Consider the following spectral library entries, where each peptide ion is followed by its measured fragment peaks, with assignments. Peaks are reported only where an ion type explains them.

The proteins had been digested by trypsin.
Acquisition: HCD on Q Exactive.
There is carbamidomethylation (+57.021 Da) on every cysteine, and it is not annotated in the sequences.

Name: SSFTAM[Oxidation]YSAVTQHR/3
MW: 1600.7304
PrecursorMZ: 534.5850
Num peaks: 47
110.071 7 immonium H
112.087 3 immonium R-NH3
120.081 100 immonium F
136.076 16 immonium Y
143.118 3 internal AV-CO
145.097 5 internal TA-CO
147.076 27 a2
158.092 3 y1-NH3
159.077 3 internal SA
171.112 4 internal AV
173.091 7 internal TA
175.071 19 b2
175.119 29 y1
207.112 12 internal SF-CO
219.079 14 internal AM[Oxidation]
221.127 10 internal FT-CO
231.112 9 internal FT-H2O
235.106 4 internal SF
249.123 7 internal FT
271.144 4 y4^2
283.109 8 internal M[Oxidation]Y-CO
295.148 3 y2-NH3
302.116 3 internal TAM[Oxidation]-H2O
304.129 12 b3-H2O
311.104 4 internal M[Oxidation]Y
312.176 10 y2
320.126 8 internal TAM[Oxidation]
320.677 4 y5^2
399.715 4 y7^2
405.179 3 b4-H2O
422.223 3 y3-H2O
440.236 12 y3
481.244 5 y8^2
523.264 4 y4-H2O
541.283 46 y4
554.759 7 y9^2
558.281 7 y10-CH4SO^2
590.275 3 y10^2
640.351 28 y5
711.393 31 y6
780.408 4 y7-H2O
781.399 3 y7-NH3
798.422 40 y7
944.456 3 y8-NH3
961.484 30 y8
1108.515 3 y9
1115.555 3 y10-CH4SO
Confidence: 0.99

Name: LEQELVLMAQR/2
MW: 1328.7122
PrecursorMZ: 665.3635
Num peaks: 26
112.087 4 immonium R-NH3
158.092 6 y1-NH3
175.119 100 y1
215.139 20 a2
230.113 6 internal EQ-CO
240.097 11 internal EQ-H2O
243.133 15 b2
258.108 12 internal EQ
286.149 3 y2-NH3
303.177 5 y2
342.199 2 internal ELV
353.182 5 b3-H2O
354.164 6 b3-NH3
357.185 3 y3-NH3
371.191 10 b3
374.214 13 y3
482.224 5 b4-H2O
500.234 6 b4
505.258 20 y4
535.293 9 y9-H2O^2
618.337 43 y5
717.407 32 y6
830.490 22 y7
959.535 19 y8
1070.569 4 y9-NH3
1087.597 14 y9
Confidence: 0.99

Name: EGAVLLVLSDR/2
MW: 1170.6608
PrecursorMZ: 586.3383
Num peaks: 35
112.087 7 immonium R-NH3
143.117 13 internal AV-CO
158.092 11 y1-NH3
159.076 5 a2
169.060 8 b2-H2O
171.113 7 internal AV
175.119 64 y1
183.112 6 internal LS-H2O
185.165 7 internal VL-CO
187.071 30 b2
199.180 35 internal LL-CO
201.123 19 internal LS
213.160 13 internal VL
227.175 14 internal LL
228.134 8 internal GAV
240.097 10 b3-H2O
258.108 43 b3
273.117 4 y2-NH3
290.144 4 y2
326.243 7 internal VLL
329.184 15 a4
339.166 41 b4-H2O
357.175 15 b4
359.166 5 y3-H2O
360.152 6 y3-NH3
377.176 21 y3
442.264 5 a5
452.250 19 b5-H2O
470.261 6 b5
490.261 50 y4
589.329 73 y5
702.414 100 y6
815.497 92 y7
914.565 23 y8
985.609 5 y9
Confidence: 0.99